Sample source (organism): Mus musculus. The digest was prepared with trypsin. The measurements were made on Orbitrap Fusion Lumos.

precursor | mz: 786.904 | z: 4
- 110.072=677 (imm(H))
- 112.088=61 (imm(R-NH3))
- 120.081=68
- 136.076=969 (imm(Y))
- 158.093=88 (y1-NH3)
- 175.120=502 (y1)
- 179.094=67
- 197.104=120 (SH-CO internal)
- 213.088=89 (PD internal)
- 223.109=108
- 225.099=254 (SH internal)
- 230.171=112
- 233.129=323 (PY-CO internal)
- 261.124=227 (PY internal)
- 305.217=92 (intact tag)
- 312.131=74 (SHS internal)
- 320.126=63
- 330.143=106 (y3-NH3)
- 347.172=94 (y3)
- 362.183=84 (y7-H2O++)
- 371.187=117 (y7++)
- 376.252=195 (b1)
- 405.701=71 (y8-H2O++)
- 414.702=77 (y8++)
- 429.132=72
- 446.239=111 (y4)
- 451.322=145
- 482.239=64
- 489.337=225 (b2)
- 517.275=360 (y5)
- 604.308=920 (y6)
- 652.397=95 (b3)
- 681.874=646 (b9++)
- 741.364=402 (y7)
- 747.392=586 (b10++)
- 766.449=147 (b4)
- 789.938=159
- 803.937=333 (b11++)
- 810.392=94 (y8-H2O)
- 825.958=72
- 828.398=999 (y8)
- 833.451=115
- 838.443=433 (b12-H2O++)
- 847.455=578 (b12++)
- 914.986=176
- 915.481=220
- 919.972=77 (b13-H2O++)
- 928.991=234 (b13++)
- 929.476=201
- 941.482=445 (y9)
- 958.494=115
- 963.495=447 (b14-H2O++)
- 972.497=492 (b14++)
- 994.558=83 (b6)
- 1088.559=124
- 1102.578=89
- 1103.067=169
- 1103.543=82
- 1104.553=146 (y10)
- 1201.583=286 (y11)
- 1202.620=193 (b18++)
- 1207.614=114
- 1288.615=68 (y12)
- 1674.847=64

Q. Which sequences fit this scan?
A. [TMTpro]-AIYNIDRPDMISYSPYISHSAVGDR (99%)